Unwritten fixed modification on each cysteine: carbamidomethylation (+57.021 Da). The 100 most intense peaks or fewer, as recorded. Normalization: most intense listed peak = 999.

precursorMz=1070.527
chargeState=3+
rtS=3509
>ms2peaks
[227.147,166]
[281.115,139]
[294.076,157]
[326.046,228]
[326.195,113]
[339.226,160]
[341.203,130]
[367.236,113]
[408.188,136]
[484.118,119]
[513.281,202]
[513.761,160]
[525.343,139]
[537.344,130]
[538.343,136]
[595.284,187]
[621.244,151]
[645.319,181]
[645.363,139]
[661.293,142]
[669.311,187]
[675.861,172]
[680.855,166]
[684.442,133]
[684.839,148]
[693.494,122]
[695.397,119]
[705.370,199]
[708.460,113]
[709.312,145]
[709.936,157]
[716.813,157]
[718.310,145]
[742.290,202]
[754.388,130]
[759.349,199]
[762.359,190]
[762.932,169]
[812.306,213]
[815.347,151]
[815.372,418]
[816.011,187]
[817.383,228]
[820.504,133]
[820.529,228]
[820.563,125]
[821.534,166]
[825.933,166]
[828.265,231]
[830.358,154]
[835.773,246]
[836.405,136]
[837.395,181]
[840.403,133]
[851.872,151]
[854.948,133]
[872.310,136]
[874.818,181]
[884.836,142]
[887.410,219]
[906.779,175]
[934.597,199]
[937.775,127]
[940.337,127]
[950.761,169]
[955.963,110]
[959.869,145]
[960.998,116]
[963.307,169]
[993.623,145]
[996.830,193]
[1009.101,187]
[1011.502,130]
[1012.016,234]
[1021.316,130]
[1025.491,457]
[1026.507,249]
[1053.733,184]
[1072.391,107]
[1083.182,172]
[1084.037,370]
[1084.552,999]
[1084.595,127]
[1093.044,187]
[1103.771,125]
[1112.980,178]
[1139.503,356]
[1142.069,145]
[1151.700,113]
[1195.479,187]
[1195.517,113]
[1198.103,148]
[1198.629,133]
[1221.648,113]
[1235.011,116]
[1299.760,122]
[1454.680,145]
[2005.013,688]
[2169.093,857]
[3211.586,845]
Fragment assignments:
y6	661.293
y7	718.310
y8	815.372
y8++	408.188
y10	1025.491
y12++	645.319
y16++	836.405
y22++	1195.517
b5	537.344
b8	820.529
b19-NH3	2005.013
b8 isotope	821.534
What it could be:
- LNIPVVAILDTNCDPDGITYPIPGNDDAAR: 90%
Modified residues: only the fixed ones; Elemental formula: C139H221N37O48S; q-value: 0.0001; Organism: Caulobacter vibrioides; Order not shown by the fragments: L1-V5, V6-I8, L9-D14, P15-I18, T19-Y20, P21-I22, N25-R30

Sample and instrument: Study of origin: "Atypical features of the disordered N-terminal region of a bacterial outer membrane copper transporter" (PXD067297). The sample was prepared from Caulobacter vibrioides NA1000. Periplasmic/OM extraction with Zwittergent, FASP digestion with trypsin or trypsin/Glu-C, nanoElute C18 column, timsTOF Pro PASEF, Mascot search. Sample details: strain: NA1000; medium: PYE. Protease: trypsin. Acquisition instrument: timsTOF Pro.